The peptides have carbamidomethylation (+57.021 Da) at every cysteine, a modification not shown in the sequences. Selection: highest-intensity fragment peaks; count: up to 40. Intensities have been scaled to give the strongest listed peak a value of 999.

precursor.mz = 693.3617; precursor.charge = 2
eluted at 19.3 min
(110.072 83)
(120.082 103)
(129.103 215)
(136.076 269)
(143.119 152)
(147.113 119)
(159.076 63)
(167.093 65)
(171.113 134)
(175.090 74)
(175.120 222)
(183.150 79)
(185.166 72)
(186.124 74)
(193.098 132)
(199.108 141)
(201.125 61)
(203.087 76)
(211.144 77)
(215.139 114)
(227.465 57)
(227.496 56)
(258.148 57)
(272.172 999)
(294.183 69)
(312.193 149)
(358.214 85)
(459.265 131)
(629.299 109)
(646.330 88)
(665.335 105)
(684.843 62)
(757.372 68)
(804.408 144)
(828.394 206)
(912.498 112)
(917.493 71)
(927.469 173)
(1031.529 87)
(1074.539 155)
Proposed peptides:
- TPLFVAQGANDPR (near certain)
Mods: none
Elemental formula: C61H96N18O19
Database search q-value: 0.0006
Neutral mass: 1384.709 Da
Residues the ladder does not order: T1-P2, G8-D11
Peak annotations: 120.082 (F immonium), 171.113 (a2), 175.120 (y1), 183.150 (int(PL-28)), 199.108 (b2), 211.144 (int(PL)), 272.172 (y2), 294.183 (b3-18), 312.193 (b3), 358.214 (int(PLF)), 459.265 (b4), 629.299 (y6), 684.843 (p-17(2+)), 757.372 (y7), 828.394 (y8), 927.469 (y9), 1074.539 (y10)

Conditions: Peptides were generated by digestion with trypsin. Instrument used: Q Exactive HF. Fragmentation used: HCD.